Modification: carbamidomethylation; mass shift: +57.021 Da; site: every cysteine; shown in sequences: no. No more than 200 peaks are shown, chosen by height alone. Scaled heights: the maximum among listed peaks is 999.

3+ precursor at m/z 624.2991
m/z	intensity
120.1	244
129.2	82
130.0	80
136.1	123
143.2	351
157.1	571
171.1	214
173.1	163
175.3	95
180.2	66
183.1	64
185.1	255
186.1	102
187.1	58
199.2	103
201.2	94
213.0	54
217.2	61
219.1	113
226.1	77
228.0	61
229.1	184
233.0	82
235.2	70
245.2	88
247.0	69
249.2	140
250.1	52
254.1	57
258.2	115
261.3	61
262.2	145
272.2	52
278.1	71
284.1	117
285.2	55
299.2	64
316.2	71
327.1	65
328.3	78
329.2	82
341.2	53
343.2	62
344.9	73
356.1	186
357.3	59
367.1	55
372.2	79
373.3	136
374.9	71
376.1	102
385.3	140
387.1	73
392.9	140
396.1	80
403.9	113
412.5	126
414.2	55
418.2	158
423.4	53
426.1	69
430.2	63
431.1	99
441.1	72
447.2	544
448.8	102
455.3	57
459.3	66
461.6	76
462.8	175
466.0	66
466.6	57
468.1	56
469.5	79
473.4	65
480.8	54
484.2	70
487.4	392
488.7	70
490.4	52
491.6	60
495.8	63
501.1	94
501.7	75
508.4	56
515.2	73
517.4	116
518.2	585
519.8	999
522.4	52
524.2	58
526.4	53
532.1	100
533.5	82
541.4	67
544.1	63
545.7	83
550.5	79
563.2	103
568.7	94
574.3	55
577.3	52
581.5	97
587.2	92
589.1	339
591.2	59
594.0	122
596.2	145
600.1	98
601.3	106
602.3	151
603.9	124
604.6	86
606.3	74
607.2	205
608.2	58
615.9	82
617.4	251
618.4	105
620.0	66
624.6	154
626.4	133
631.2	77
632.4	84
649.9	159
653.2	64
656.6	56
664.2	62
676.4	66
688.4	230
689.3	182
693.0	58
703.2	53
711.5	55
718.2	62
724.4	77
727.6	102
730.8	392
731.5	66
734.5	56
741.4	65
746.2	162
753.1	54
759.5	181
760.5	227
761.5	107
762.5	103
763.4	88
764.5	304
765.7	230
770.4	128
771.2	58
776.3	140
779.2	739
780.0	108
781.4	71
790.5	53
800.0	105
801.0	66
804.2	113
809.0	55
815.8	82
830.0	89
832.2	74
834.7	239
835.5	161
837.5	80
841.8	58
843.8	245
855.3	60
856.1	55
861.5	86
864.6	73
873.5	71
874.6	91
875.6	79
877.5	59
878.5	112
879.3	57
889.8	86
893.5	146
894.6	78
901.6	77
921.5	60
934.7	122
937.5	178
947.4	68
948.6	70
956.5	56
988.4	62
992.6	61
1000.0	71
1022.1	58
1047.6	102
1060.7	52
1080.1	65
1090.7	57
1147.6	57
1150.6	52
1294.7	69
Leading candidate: AVNYDSAGTVEFVAGQDK [confident]
Chemical formula: C81H123N21O30
Intensity explained: 15%
Cleavages seen: 10 of 17
Observed mass: 1869.875 Da
Order taken from the database: A1-V2, N3-D5, S6-A7, G8-T9, G15-Q16, D17-K18
Peak labels: 120.1 Imm-F; 136.1 Imm-Y; 143.2 a_2; 171.1 b_2; 262.2 y_2; 372.2 y_3-H2O; 447.2 y_4; 518.2 y_5; 563.2 b_5; 617.4 y_6; 618.4 y_6 13C; 764.5 y_7; 893.5 y_8; 894.6 y_8 13C; 992.6 y_9; 1150.6 y_11

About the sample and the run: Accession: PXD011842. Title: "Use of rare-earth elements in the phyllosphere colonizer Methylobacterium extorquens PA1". The sample is from Methylorubrum extorquens PA1. The sample: strain: PA1; material: bacterial cells. Enzyme used for proteolysis: trypsin. Peptides were fragmented with HCD and the spectra were recorded on Orbitrap Fusion. Fragments were measured at unit resolution, so match them within 0.5 m/z.